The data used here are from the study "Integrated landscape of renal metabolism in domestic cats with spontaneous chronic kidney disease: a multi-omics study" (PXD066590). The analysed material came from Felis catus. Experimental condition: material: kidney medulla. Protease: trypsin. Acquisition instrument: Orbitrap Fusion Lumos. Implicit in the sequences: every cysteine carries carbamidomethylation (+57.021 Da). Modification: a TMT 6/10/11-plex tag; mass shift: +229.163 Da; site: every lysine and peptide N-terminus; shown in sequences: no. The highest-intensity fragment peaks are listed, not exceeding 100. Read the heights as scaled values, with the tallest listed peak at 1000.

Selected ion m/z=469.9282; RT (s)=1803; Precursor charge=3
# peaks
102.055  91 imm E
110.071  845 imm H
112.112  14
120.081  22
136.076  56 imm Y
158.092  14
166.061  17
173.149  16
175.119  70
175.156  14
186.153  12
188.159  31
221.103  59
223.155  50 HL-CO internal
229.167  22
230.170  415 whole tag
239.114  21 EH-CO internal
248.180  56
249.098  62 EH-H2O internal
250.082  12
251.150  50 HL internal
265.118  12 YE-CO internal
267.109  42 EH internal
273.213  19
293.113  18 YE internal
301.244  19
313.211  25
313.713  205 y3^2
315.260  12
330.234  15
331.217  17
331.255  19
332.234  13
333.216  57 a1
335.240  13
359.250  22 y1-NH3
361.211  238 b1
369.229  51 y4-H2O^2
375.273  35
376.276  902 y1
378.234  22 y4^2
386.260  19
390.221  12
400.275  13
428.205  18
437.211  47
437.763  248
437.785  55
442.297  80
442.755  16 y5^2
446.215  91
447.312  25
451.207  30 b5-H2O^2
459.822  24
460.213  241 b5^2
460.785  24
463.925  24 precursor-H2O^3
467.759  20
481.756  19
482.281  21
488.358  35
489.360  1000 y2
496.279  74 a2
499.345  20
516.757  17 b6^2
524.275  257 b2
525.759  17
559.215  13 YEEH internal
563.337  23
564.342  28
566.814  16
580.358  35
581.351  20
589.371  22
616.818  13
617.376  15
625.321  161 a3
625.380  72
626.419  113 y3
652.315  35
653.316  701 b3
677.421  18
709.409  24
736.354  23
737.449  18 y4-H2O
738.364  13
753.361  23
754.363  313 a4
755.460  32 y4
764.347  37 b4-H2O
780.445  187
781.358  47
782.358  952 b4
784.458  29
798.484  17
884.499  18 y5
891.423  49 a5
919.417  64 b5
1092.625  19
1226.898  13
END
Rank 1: MYEEHLK - very high, 99%
Molecular formula: C58[13C]8H104N12[15N]2O17S | Theoretical neutral mass: 1406.7634 Da | Precursor error: -0.4 ppm | Share of listed intensity explained: 78% | Species: Felis catus | Observed mass: 1406.763 Da